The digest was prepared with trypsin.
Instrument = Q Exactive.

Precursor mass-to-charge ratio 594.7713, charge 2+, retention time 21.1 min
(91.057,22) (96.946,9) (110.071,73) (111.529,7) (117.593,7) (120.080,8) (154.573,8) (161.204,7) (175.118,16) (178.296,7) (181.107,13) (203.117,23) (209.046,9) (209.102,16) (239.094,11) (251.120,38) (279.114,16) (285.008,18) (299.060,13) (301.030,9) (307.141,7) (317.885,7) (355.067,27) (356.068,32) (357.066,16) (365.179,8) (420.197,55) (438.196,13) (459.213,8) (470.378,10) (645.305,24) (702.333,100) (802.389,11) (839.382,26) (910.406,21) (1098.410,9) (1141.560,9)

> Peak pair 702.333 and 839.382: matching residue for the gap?
The residue matching the gap of 137.049 is histidine (H), residue mass 137.059.

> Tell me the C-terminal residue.
Arginine, written R.

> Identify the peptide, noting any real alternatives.
FMAHGPC(cam)GGVR - 99%

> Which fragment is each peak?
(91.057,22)[?] (96.946,9)[?] (110.071,73)[immonium H] (111.529,7)[?] (117.593,7)[?] (120.080,8)[immonium F] (154.573,8)[?] (161.204,7)[?] (175.118,16)[y1] (178.296,7)[?] (181.107,13)[internal-AH-CO] (203.117,23)[?] (209.046,9)[?] (209.102,16)[internal-AH] (239.094,11)[?] (251.120,38)[a2] (279.114,16)[b2] (285.008,18)[?] (299.060,13)[?] (301.030,9)[?] (307.141,7)[?] (317.885,7)[?] (355.067,27)[?] (356.068,32)[?] (357.066,16)[?] (365.179,8)[?] (420.197,55)[y8²⁺] (438.196,13)[?] (459.213,8)[?] (470.378,10)[?] (645.305,24)[y6] (702.333,100)[y7] (802.389,11)[?] (839.382,26)[y8] (910.406,21)[?] (1098.410,9)[?] (1141.560,9)[?]

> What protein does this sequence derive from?
Methylene-tetrahydrofolate reductase C-terminal-like domain-containing protein (NITMOv2_0677, A0A0K2G830), residues 51 to 61.

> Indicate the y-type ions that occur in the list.
y1, y6, y7 and y8.